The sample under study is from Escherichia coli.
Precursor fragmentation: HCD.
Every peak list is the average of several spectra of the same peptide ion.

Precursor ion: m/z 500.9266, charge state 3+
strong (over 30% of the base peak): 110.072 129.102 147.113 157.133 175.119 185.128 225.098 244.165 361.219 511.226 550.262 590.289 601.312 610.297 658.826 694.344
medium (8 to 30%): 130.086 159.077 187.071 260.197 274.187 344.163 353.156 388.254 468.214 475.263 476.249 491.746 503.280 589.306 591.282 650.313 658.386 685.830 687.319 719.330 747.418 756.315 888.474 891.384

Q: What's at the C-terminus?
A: K = lysine.

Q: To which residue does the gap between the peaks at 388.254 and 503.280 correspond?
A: The difference is 115.026, which corresponds to asparagine (N) with deamidation, residue mass 115.027.

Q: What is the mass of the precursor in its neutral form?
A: By the relation M = (m/z − 1.00728) × 3, M is 1499.758 Da.

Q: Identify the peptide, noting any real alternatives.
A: IADGQQKQEN(+0.98)QIK (prob. 99%)

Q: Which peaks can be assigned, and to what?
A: 129.10: y1-18, 130.09: y1-17, 147.11: y1, 157.13: a2, 185.13: b2, 260.20: y2, 388.25: y3, 503.28: y4, 601.31: y10(2+), 650.31: y11-17(2+), 658.83: y11(2+), 685.83: y12-17(2+), 694.34: y12(2+), 888.47: y7

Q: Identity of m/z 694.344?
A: mz=694.344; ion=y12(2+); description=the last 12 residues (ADGQQKQENQIK), charge 2+

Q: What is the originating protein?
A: Galactofuranose-binding protein YtfQ (ytfQ, P39325), residues 58 to 70.

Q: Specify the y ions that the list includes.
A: y1, y2, y3, y4, y7, y10, y11 and y12.

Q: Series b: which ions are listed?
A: b2.